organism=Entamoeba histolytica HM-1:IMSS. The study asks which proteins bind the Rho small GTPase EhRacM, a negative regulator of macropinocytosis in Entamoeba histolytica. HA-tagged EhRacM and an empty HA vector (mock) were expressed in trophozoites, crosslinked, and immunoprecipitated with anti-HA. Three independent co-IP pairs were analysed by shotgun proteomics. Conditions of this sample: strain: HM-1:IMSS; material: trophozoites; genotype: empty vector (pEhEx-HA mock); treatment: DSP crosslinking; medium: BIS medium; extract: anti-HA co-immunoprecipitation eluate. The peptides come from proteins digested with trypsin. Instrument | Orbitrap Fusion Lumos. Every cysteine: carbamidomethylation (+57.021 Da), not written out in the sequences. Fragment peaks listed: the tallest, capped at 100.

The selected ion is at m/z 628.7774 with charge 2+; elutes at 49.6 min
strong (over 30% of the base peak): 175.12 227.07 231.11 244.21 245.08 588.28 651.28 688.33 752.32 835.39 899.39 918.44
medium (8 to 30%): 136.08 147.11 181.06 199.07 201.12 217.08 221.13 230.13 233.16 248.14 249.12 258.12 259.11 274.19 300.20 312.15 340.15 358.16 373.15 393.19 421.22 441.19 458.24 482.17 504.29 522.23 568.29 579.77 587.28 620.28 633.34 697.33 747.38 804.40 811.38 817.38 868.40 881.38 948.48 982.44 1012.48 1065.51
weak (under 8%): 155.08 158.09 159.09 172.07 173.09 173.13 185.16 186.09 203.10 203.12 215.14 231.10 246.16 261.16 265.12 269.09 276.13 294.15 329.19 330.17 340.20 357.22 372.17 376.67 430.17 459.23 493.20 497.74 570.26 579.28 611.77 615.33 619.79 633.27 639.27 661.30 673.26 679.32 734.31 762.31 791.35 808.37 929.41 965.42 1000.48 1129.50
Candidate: EDIFTEEM[Oxidation]AR, near certain
Bonds covered: 8 of 9 | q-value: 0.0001 | Protein: non-specific serine/threonine protein kinase (EHI_068600, B1N2K6) | Residues: 176-185 | Species: Entamoeba histolytica | Measured neutral mass: 1255.540 Da | Order taken from the database: E1-D2
Explained peaks: 158.09 [y1-NH3] | 175.12 [y1] | 217.08 [a2] | 227.07 [b2-H2O] | 245.08 [b2] | 246.16 [y2] | 329.19 [y3-CH4SO] | 330.17 [a3] | 340.15 [b3-H2O] | 358.16 [b3] | 376.67 [y6++] | 393.19 [y3] | 441.19 [y7-H2O++] | 458.24 [y4-CH4SO] | 497.74 [y8-H2O++] | 522.23 [y4] | 587.28 [y5-CH4SO] | 633.27 [y5-H2O] | 651.28 [y5] | 688.33 [y6-CH4SO] | 734.31 [y6-H2O] | 752.32 [y6] | 835.39 [y7-CH4SO] | 881.38 [y7-H2O] | 899.39 [y7] | 948.48 [y8-CH4SO] | 1012.48 [y8]
Apparently also in the isolation window: QFNGNEFM[Oxidation]VR [z=2] - 274.19 [y2] | 276.13 [b2] | 421.22 [y3] | 568.29 [y4] | 697.33 [y5] | 811.38 [y6] | 868.40 [y7] | 982.44 [y8] | 1129.50 [y9]